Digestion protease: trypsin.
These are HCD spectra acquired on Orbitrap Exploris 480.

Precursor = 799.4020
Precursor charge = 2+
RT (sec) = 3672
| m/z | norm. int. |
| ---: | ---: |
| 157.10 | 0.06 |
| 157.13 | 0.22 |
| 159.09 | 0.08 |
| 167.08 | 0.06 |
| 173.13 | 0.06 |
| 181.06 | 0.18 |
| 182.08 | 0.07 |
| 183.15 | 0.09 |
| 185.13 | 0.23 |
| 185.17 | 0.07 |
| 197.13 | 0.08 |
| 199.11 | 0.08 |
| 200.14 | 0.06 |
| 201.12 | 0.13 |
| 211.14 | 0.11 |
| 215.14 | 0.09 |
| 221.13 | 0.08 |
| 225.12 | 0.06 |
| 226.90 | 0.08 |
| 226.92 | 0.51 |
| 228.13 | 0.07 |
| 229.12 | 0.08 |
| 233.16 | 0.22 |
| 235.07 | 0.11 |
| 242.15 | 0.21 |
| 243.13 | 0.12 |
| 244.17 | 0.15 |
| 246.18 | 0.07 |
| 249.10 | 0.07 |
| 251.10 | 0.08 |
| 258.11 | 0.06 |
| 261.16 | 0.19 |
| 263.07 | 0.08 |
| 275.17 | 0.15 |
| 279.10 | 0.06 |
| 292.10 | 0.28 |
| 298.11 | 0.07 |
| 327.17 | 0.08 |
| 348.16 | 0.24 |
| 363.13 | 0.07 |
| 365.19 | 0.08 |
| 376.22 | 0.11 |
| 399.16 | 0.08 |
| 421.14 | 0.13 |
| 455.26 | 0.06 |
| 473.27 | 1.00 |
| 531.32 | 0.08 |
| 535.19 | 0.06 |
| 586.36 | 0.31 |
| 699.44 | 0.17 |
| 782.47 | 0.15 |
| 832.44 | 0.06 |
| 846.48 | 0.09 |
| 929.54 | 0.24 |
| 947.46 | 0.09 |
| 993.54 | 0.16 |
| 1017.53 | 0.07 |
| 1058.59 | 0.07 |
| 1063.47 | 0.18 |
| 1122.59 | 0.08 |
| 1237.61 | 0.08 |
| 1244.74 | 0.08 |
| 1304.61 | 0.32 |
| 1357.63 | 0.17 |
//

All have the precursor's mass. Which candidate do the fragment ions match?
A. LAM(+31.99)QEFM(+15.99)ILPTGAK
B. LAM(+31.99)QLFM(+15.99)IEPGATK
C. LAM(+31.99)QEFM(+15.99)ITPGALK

A; LAM(+31.99)QEFM(+15.99)ILPTGAK. Count the b and y ions that match: 10 for A, 5 for B and 7 for C.

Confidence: fairly high, 90%
Fragment matches:
* 157.13 = a2
* 185.13 = b2
* 200.14 = y2-H2O
* 201.12 = y2-NH3
* 275.17 = y3
* 327.17 = int PTGA
* 348.16 = b3
* 363.13 = int AM(+31.99)Q
* 376.22 = y4
* 421.14 = int M(+31.99)QE
* 455.26 = y5-H2O
* 473.27 = y5
* 586.36 = y6
* 699.44 = y7
* 782.47 = y8-CH4SO
* 846.48 = y8
* 929.54 = y9-CH4SO
* 993.54 = y9
* 1058.59 = y10-CH4SO
* 1122.59 = y10